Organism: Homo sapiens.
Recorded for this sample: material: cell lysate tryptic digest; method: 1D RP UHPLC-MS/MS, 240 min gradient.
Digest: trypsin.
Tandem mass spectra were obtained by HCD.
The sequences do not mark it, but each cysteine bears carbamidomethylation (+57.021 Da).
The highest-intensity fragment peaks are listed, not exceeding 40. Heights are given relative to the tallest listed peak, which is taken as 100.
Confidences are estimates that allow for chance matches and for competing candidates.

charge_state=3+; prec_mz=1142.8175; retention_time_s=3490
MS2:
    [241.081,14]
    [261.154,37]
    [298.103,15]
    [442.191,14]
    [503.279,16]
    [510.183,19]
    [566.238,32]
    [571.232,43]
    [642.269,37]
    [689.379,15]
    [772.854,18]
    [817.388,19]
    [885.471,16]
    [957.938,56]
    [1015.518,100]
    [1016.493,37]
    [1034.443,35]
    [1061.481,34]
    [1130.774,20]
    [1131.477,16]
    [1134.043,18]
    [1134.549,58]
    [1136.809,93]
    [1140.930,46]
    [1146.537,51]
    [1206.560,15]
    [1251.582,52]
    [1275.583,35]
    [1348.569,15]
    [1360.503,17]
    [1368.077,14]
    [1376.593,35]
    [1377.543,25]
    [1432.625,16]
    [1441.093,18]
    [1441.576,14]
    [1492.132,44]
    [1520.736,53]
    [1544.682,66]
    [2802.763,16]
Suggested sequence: EGEETEGSEEDDKENDKTEEMPNDSVLENK
Confidence: strong, 90%
Chemical formula: C135H212N36O66S
Intensity explained: 32%
Cleavages seen: 8 of 29
From protein: Nuclear autoantigenic sperm protein (NASP, P49321)
Residues: 473-502
Taxon: Homo sapiens
Precursor neutral mass: 3425.431 Da
Residues the ladder does not order: E1-T5, G7-D16, K17-E19, M21-D24, S25-V26, L27-E28, N29-K30
Peak assignments: 261.154 y2; 503.279 y4; 689.379 y6; 1146.537 y10; 1275.583 y11; 817.388 y14²⁺; 1376.593 y24²⁺; 1441.093 y25²⁺; 1140.930 b20²⁺; 1368.077 y24-NH3²⁺; 298.103 b3-H2O; 1360.503 b24-H2O²⁺; 1136.809 prec-H2O³⁺